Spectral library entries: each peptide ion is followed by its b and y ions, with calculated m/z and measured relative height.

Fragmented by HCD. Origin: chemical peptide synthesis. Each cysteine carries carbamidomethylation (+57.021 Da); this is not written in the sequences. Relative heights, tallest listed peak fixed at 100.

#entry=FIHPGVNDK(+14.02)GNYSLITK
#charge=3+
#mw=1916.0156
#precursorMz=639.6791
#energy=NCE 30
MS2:
* 147.113 : 8 y(1)
* 248.160 : 19 y(2)
* 261.160 : 3 b(2)
* 361.245 : 4 y(3)
* 398.219 : 44 b(3)
* 474.329 : 1 y(4)
* 519.303 : 2 y(9)(2+)
* 633.838 : 2 y(11)(2+)
* 678.838 : 3 b(12)(2+)
* 683.372 : 1 y(12)(2+)
* 711.883 : 13 y(13)(2+)
* 722.354 : 4 b(13)(2+)
* 760.409 : 100 y(14)(2+)
* 765.404 : 3 b(7)
* 778.896 : 7 b(14)(2+)
* 828.939 : 13 y(15)(2+)
* 835.438 : 3 b(15)(2+)
* 895.488 : 3 y(8)
* 1037.599 : 1 y(9)

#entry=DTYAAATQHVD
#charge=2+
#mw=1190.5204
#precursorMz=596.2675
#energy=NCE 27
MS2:
* 134.045 : 12 y(1)
* 217.082 : 28 b(2)
* 233.113 : 4 y(2)
* 370.172 : 28 y(3)
* 371.180 : 5 y(7)(2+)
* 380.145 : 41 b(3)
* 451.182 : 37 b(4)
* 480.215 : 6 b(9)(2+)
* 488.230 : 18 y(9)(2+)
* 498.231 : 8 y(4)
* 522.219 : 16 b(5)
* 593.257 : 7 b(6)
* 599.278 : 40 y(5)
* 670.315 : 65 y(6)
* 741.353 : 100 y(7)
* 812.390 : 77 y(8)
* 959.422 : 3 b(9)
* 975.453 : 26 y(9)

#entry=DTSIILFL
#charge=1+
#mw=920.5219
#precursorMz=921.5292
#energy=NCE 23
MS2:
* 217.082 : 1 b(2)
* 279.170 : 12 y(2)
* 304.114 : 5 b(3)
* 392.254 : 4 y(3)
* 417.198 : 50 b(4)
* 505.338 : 13 y(4)
* 530.282 : 100 b(5)
* 643.366 : 76 b(6)
* 790.435 : 70 b(7)

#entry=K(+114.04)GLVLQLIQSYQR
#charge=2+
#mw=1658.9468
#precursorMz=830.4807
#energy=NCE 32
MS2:
* 175.119 : 8 y(1)
* 300.167 : 9 b(2)
* 303.178 : 5 y(2)
* 413.251 : 41 b(3)
* 466.241 : 5 y(3)
* 512.319 : 31 b(4)
* 553.273 : 22 y(4)
* 625.403 : 17 b(5)
* 681.331 : 32 y(5)
* 753.462 : 8 b(6)
* 794.416 : 40 y(6)
* 866.546 : 9 b(7)
* 907.500 : 40 y(7)
* 979.630 : 7 b(8)
* 1035.558 : 66 y(8)
* 1107.688 : 2 b(9)
* 1148.642 : 100 y(9)
* 1247.711 : 46 y(10)
* 1360.795 : 18 y(11)
* 1417.816 : 20 y(12)

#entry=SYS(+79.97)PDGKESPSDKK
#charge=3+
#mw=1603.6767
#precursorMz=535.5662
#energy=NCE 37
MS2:
* 147.113 : 39 y(1)
* 251.103 : 14 b(2)
* 275.208 : 75 y(2)
* 287.663 : 31 y(5)(2+)
* 418.101 : 7 b(3)
* 477.267 : 20 y(4)
* 488.259 : 25 y(9)(2+)
* 545.772 : 18 y(10)(2+)
* 574.320 : 100 y(5)
* 594.299 : 45 y(11)(2+)
* 661.352 : 49 y(6)
* 790.394 : 37 y(7)
* 975.511 : 18 y(9)
* 1090.537 : 11 y(10)

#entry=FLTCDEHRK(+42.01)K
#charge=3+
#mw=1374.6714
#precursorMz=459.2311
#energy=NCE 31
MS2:
* 147.113 : 2 y(1)
* 261.160 : 6 b(2)
* 305.693 : 3 y(4)(2+)
* 317.218 : 5 y(2)
* 370.214 : 5 y(5)(2+)
* 427.728 : 6 y(6)(2+)
* 473.319 : 7 y(3)
* 507.743 : 26 y(7)(2+)
* 558.267 : 100 y(8)(2+)
* 610.378 : 14 y(4)
* 614.809 : 28 y(9)(2+)
* 739.421 : 9 y(5)
* 854.448 : 16 y(6)
* 1014.479 : 6 y(7)

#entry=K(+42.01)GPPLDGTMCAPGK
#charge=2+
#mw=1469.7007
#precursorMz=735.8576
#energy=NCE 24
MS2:
* 147.113 : 2 y(1)
* 228.134 : 7 b(2)
* 301.187 : 15 y(3)
* 325.187 : 5 b(3)
* 372.224 : 3 y(4)
* 532.255 : 3 y(5)
* 535.324 : 3 b(5)
* 573.768 : 2 y(11)(2+)
* 622.294 : 100 y(12)(2+)
* 650.351 : 6 b(6)
* 650.805 : 4 y(13)(2+)
* 663.295 : 1 y(6)
* 821.364 : 8 y(8)
* 936.391 : 8 y(9)
* 1049.475 : 2 y(10)
* 1099.491 : 1 b(10)
* 1146.528 : 9 y(11)
* 1170.528 : 7 b(11)
* 1243.581 : 9 y(12)
* 1300.602 : 4 y(13)

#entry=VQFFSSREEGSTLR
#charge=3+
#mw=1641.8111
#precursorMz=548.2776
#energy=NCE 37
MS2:
* 175.119 : 85 y(1)
* 228.134 : 20 b(2)
* 375.203 : 1 b(3)
* 474.249 : 1 y(8)(2+)
* 517.765 : 6 y(9)(2+)
* 533.304 : 10 y(5)
* 561.281 : 26 y(10)(2+)
* 609.303 : 23 b(5)
* 634.815 : 29 y(11)(2+)
* 662.347 : 7 y(6)
* 708.349 : 100 y(12)(2+)
* 772.379 : 18 y(13)(2+)
* 791.389 : 8 y(7)

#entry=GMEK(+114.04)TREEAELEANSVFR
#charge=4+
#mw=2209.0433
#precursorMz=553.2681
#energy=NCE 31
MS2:
* 175.119 : 21 y(1)
* 189.069 : 15 b(2)
* 254.648 : 3 y(4)(2+)
* 311.669 : 4 y(5)(2+)
* 318.112 : 6 b(3)
* 322.187 : 68 y(2)
* 347.188 : 3 y(6)(2+)
* 421.256 : 44 y(3)
* 425.859 : 2 b(10)(3+)
* 508.288 : 72 y(4)
* 530.247 : 2 b(13)(3+)
* 538.245 : 6 b(8)(2+)
* 560.250 : 6 b(4)
* 573.764 : 23 b(9)(2+)
* 597.272 : 3 b(15)(3+)
* 622.331 : 72 y(5)
* 638.285 : 100 b(10)(2+)
* 661.297 : 4 b(5)
* 693.368 : 46 y(6)
* 694.827 : 52 b(11)(2+)
* 759.349 : 35 b(12)(2+)
* 794.867 : 12 b(13)(2+)
* 817.398 : 4 b(6)
* 822.410 : 12 y(7)
* 935.495 : 3 y(8)
* 946.441 : 4 b(7)
* 1075.484 : 4 b(8)
* 1146.521 : 7 b(9)
* 1275.563 : 11 b(10)

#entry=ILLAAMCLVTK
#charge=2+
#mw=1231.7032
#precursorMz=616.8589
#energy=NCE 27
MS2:
* 147.113 : 3 y(1)
* 227.175 : 71 b(2)
* 248.160 : 7 y(2)
* 340.259 : 18 b(3)
* 347.229 : 4 y(3)
* 411.297 : 6 b(4)
* 411.714 : 2 y(7)(2+)
* 460.313 : 2 y(4)
* 482.334 : 3 b(5)
* 503.775 : 15 y(9)(2+)
* 560.317 : 3 y(10)(2+)
* 620.344 : 12 y(5)
* 751.384 : 26 y(6)
* 773.405 : 1 b(7)
* 822.421 : 54 y(7)
* 893.458 : 71 y(8)
* 1006.542 : 100 y(9)
* 1119.626 : 11 y(10)

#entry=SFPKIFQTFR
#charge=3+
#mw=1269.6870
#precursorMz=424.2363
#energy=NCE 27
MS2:
* 175.119 : 4 y(1)
* 235.108 : 14 b(2)
* 322.187 : 3 y(2)
* 423.235 : 10 y(3)
* 470.274 : 18 y(7)(2+)
* 518.801 : 100 y(8)(2+)
* 551.294 : 9 y(4)
* 592.335 : 1 y(9)(2+)
* 698.362 : 32 y(5)
* 811.446 : 51 y(6)
* 939.541 : 6 y(7)

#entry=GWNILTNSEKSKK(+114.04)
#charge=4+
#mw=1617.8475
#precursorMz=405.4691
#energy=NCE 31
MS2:
* 244.108 : 68 b(2)
* 261.156 : 39 y(1)
* 302.692 : 2 y(4)(2+)
* 358.151 : 50 b(3)
* 389.251 : 11 y(2)
* 410.730 : 23 y(6)(2+)
* 467.751 : 33 y(7)(2+)
* 471.235 : 16 b(4)
* 476.283 : 23 y(3)
* 518.275 : 100 y(8)(2+)
* 574.817 : 48 y(9)(2+)
* 604.378 : 20 y(4)
* 631.359 : 3 y(10)(2+)
* 733.420 : 12 y(5)
* 820.452 : 26 y(6)
* 934.495 : 10 y(7)

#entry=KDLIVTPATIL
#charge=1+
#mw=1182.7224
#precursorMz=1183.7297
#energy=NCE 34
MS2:
* 244.129 : 42 b(2)
* 245.186 : 3 y(2)
* 346.234 : 4 y(3)
* 357.213 : 36 b(3)
* 417.271 : 1 y(4)
* 470.297 : 41 b(4)
* 514.324 : 52 y(5)
* 569.366 : 56 b(5)
* 615.371 : 29 y(6)
* 670.413 : 100 b(6)
* 714.440 : 1 y(7)
* 767.466 : 5 b(7)
* 838.503 : 17 b(8)
* 939.551 : 19 b(9)
* 1052.635 : 19 b(10)

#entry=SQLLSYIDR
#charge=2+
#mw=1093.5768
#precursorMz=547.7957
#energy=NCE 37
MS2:
* 175.119 : 35 y(1)
* 216.098 : 100 b(2)
* 290.146 : 4 y(2)
* 329.182 : 19 b(3)
* 403.230 : 5 y(3)
* 566.293 : 13 y(4)
* 653.325 : 59 y(5)
* 766.409 : 53 y(6)
* 879.493 : 55 y(7)